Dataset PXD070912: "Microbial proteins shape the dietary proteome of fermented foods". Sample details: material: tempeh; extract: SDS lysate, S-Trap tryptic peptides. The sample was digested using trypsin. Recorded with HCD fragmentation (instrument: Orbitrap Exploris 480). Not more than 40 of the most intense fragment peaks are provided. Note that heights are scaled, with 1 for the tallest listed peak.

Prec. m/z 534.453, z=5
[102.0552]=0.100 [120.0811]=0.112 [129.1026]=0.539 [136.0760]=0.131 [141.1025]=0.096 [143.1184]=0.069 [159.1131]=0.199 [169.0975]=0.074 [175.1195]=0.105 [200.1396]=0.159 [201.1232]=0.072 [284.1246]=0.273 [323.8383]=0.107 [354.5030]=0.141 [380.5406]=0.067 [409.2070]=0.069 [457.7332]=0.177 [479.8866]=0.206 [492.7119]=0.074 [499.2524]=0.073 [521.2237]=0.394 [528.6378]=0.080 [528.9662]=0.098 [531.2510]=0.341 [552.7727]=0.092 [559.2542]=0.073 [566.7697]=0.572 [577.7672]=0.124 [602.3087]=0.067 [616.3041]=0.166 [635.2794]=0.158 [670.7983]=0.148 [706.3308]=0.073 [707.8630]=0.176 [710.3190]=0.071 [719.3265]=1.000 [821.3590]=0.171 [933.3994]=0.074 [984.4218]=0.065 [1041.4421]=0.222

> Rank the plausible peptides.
{"AKTSDAKDPM(ox)AVPADLGYDENC(cam)KR": "99%"}

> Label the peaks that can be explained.
719.3265: y12 2+
566.7697: b11 2+
521.2237: y8 2+
531.2510: b10 2+
284.1246: int. PAD
1041.4421: y8
479.8866: y12 3+
457.7332: b9 2+
821.3590: y6
616.3041: b12 2+
200.1396: b2
635.2794: y10 2+
670.7983: y11 2+
354.5030: b10 3+
136.0760: Y immonium
577.7672: y9 2+
175.1195: y1
102.0552: E immonium
141.1025: int. PA-CO
492.7119: y7 2+
169.0975: int. PA
706.3308: y5
710.3190: y12-H2O 2+
409.2070: b8 2+
984.4218: y7

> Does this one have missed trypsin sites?
Total missed: 3 (after K2, K7 and K23).

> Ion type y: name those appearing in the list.
y1, y5, y6, y7, y8, y9, y10, y11 and y12.

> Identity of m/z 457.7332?
The annotation at m/z 457.7332 is b9 2+, which stands for the first 9 residues (AKTSDAKDP), charge 2+.